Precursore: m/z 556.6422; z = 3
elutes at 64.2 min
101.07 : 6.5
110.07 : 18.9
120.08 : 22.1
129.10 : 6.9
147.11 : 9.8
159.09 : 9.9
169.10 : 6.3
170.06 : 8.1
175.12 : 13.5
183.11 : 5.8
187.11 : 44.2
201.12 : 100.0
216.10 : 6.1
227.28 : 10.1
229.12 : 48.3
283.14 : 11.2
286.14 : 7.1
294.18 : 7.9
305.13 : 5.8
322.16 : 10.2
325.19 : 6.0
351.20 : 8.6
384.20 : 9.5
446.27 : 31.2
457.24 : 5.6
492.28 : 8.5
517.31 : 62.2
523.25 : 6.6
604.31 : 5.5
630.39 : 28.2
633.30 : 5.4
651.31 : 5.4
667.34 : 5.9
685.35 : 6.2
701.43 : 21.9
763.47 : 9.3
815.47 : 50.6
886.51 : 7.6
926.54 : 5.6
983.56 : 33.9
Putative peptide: DLLGATNPANALAGTLR
Probability: 99%
Next best: n/a
Modifications: none
Monoisotopic mass: 1666.9002 Da
Share of listed intensity explained: 65%
Bond coverage: 9 of 16
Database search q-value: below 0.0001
Observed mass: 1666.905 Da
Residues the ladder does not order: D1-L2, L3-N7, G14-L16
Ions assigned: 169.10 -> internal PA, 175.12 -> y1, 201.12 -> a2, 216.10 -> internal TN, 229.12 -> b2, 283.14 -> internal NPA, 446.27 -> y4, 492.28 -> y10²⁺, 517.31 -> y5, 630.39 -> y6, 667.34 -> b7-H2O, 685.35 -> b7, 701.43 -> y7, 815.47 -> y8, 886.51 -> y9, 983.56 -> y10

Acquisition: Digest: trypsin. Method used for fragmentation: HCD.